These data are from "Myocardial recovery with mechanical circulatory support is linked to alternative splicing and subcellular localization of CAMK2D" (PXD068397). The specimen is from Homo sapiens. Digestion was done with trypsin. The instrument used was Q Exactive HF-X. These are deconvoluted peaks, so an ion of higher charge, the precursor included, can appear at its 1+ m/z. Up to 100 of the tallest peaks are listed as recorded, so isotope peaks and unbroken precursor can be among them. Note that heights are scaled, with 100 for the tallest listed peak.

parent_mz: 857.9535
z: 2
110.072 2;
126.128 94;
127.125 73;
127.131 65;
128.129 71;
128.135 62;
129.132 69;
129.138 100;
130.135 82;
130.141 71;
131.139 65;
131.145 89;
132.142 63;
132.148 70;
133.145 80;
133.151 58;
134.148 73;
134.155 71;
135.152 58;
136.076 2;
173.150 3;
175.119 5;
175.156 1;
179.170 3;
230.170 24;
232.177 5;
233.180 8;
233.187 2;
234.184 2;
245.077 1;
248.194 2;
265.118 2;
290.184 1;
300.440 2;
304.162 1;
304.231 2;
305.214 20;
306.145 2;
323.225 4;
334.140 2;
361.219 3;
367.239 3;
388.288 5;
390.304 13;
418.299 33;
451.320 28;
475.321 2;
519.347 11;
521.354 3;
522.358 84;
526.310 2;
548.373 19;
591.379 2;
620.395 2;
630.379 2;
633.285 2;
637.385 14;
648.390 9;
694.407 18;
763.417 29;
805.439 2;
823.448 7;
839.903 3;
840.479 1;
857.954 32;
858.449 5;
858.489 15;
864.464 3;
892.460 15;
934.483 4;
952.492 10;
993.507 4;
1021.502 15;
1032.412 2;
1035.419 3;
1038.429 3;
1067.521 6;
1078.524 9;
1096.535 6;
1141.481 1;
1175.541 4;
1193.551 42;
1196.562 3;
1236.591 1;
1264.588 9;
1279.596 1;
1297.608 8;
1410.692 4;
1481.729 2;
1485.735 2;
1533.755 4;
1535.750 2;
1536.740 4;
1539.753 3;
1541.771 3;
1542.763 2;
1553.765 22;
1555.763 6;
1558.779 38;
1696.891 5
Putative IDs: {"[TMTpro]-LTEDEEGN[Deamidated]AK[TMTpro]": "confident"}
Modified residues: a TMTpro tag on the N-terminus, deamidation on N8 and a TMTpro tag on K10
Monoisotopic mass: 1713.8918 Da
Precursor error: +0.4 ppm
Share of listed intensity explained: 88%
Backbone bonds with an ion: 9 of 9
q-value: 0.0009
Protein match: Pyruvate dehydrogenase protein X component, mitochondrial (PDHX, O00330)
Protein positions: 451-460
Taxon: Homo sapiens
Precursor neutral mass: 1713.892 Da
Order taken from the database: none
Peak identities: tag reporter (126.128); tag reporter (127.125); tag reporter (127.131); tag reporter (128.129); tag reporter (128.135); tag reporter (129.132); tag reporter (129.138); tag reporter (130.135); tag reporter (130.141); tag reporter (131.139); tag reporter (131.145); tag reporter (132.142); tag reporter (132.148); tag reporter (133.145); tag reporter (133.151); tag reporter (134.148); tag reporter (134.155); tag reporter (135.152); internal ED (245.077); cleaved tag (305.214); a1 (390.304); b1 (418.299); y1 (451.320); b2 (519.347); y2 (522.358); a3 (620.395); b3-H2O (630.379); y3 (637.385); b3 (648.390); y4 (694.407); b4 (763.417); y5-H2O (805.439); y5 (823.448); parent++ (857.954); parent++ iso1 (858.449); a5 (864.464); b5 (892.460); y6-H2O (934.483); y6 (952.492); a6 (993.507); b6 (1021.502); y7 (1067.521); b7 (1078.524); b8-H2O (1175.541); b8 (1193.551); y8 (1196.562); a9 (1236.591); b9 (1264.588); y9-H2O (1279.596); y9 (1297.608)